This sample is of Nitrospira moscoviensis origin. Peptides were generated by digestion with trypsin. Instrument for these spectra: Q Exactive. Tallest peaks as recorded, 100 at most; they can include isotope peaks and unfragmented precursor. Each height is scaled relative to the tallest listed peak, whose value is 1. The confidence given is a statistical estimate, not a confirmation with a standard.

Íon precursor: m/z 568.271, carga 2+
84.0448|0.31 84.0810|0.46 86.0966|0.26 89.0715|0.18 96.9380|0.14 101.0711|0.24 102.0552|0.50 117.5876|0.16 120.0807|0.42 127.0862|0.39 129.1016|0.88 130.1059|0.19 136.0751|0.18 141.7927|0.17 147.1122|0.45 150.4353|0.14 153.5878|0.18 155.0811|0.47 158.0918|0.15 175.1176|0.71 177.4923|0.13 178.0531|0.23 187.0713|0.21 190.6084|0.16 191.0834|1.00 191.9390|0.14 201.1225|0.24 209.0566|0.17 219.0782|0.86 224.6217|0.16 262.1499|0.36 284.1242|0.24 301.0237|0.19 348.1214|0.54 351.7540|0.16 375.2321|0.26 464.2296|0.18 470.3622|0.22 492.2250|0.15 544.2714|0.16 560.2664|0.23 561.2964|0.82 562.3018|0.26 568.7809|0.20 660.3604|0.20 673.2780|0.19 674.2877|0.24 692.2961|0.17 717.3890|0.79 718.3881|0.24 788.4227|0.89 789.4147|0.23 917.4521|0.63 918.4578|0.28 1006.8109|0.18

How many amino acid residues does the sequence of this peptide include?
The peptide is 11 residues long.

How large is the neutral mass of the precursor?
1134.527 Da, where the mass equals 2 times (m/z − 1.00728).

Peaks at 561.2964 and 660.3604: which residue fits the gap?
The match is valine (V): gap 99.0640, residue mass 99.0684.

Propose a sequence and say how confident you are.
M(+15.99)AEAGVGETVR, probability 99%

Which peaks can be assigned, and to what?
imm(E-H2O) 84.04; imm(E) 102.06; b2-CH4SO 155.08; y1-NH3 158.09; y1 175.12; int(GE) 187.07; a2 191.08; int(TV) 201.12; b2 219.08; b3-CH4SO 284.12; b3 348.12; y3 375.23; y5-NH3 544.27; y5 561.30; y5 isotope 562.30; y6 660.36; y7 717.39; y7 isotope 718.39; y8 788.42; y9 917.45; y9 isotope 918.46

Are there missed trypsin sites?
No missed cleavages.

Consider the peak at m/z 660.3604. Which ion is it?
Peak m/z 660.3604 -> y6: the last 6 residues (VGETVR), charge 1+.

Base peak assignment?
The ion at m/z 191.0834 is a2, corresponding to the first 2 residues (MA), charge 1+, minus CO.